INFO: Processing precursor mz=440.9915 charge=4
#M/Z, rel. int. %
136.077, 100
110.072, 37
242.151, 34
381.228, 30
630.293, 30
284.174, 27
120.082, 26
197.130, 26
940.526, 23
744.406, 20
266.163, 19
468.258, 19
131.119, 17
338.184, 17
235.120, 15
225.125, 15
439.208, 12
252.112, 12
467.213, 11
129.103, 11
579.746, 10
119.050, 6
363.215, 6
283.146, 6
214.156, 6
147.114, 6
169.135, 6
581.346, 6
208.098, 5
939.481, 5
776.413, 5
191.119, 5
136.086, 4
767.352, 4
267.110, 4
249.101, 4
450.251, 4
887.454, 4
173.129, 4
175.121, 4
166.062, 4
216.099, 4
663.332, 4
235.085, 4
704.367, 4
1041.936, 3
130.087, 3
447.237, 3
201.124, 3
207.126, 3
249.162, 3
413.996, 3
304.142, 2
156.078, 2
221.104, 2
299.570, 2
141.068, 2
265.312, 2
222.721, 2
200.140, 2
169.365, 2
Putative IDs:
* IQLSQNHPVYISPHK [very high]
Mods: none | Chemical formula: C80H125N23O22 | Precursor mass error: -0.0 ppm | Bond coverage: 8 of 14 | Protein: Retinoblastoma-like protein 2 (RBL2, Q08999) | Protein positions: 1048-1062 | Protein's organism: Homo sapiens | Measured neutral mass: 1759.937 Da | Order taken from the database: I1-Q2, L3-H7, P8-V9
Explained peaks: 136.077 is imm Y | 110.072 is imm H | 242.151 is b2 | 381.228 is y3 | 284.174 is y2 | 197.130 is internal-PV | 940.526 is y8 | 744.406 is y6 | 266.163 is y2-H2O | 468.258 is y4 | 235.120 is internal-HP | 225.125 is b2-NH3 | 252.112 is internal-NH | 129.103 is y1-H2O | 363.215 is y3-H2O | 214.156 is a2 | 147.114 is y1 | 169.135 is internal-PV-CO | 581.346 is y5 | 191.119 is y3^2 | 450.251 is y4-H2O | 173.129 is internal-LS-CO | 216.099 is internal-SQ | 130.087 is y1-NH3 | 201.124 is internal-LS | 207.126 is internal-HP-CO

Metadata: The sample is from Homo sapiens. Protease: trypsin. Fragmentation type: HCD.